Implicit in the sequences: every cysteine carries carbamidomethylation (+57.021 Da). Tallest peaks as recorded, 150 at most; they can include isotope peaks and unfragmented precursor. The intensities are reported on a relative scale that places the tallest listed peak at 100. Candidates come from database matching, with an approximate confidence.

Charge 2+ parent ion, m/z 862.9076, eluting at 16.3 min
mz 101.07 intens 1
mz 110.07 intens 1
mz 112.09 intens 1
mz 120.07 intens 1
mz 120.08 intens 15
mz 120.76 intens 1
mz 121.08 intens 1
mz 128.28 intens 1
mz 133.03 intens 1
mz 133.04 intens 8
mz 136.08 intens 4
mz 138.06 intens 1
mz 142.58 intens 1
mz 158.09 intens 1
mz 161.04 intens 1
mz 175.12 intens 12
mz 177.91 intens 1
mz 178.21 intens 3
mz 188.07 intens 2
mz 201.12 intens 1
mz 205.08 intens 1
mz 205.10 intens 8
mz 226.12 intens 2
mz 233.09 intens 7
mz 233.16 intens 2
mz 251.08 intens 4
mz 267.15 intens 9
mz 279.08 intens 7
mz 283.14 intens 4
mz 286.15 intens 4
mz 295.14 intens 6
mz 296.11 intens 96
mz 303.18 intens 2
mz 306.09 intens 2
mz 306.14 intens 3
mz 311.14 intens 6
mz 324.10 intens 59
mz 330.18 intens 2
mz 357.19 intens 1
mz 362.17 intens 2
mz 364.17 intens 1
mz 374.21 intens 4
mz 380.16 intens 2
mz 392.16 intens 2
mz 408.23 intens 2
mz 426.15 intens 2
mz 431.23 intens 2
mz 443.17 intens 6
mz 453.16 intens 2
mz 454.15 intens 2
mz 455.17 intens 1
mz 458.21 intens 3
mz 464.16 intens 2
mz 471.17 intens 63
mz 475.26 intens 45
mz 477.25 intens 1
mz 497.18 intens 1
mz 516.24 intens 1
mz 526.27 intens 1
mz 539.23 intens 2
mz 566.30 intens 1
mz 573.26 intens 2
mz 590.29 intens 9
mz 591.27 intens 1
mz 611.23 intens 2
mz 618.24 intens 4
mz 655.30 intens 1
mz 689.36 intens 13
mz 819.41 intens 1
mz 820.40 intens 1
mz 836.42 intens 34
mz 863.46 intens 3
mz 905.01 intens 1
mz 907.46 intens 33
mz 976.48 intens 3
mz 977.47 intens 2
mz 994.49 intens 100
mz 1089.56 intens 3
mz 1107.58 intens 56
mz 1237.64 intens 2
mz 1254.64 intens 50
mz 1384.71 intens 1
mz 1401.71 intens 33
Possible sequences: {"CYFFLSAFVDTAQR": 0.99}
Molecular formula: C80H113N19O22S
Calculated monoisotopic mass: 1723.8028 Da
Mass error: -1.3 ppm
Explained intensity: 88%
Bonds covered: 11 of 13
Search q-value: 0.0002
Stretches of unproven order: C1-Y2, V9-D10
Peak assignments: y9 at 994.49, a2 at 296.11, b3 at 471.17, b2 at 324.10, y10 at 1107.58, y11 at 1254.64, y4 at 475.26, y7 at 836.42, y12 at 1401.71, y8 at 907.46, imm. F at 120.08, y6 at 689.36, y1 at 175.12, int(FF-CO) at 267.15, a1 at 133.04, int(FF) at 295.14, int(YF) at 311.14, a3 at 443.17, imm. Y at 136.08, y2-NH3 at 286.15, y3 at 374.21, b4 at 618.24, int(YF-CO) at 283.14, int(SAF) at 306.14, y10-H2O at 1089.56, y9-H2O at 976.48, y2 at 303.18, y9-NH3 at 977.47, int(FFL) at 408.23, b3-H2O at 453.16, b2-H2O at 306.09, int(FVD) at 362.17, y5-NH3 at 573.26, y1-NH3 at 158.09, y3-NH3 at 357.19, int(LS) at 201.12, imm. R-NH3 at 112.09, imm. Q at 101.07, imm. F isotope at 121.08

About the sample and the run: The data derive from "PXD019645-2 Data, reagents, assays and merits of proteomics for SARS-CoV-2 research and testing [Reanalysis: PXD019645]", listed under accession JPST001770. Proteolytic enzyme: trypsin. The spectra were recorded on Orbitrap Fusion Lumos.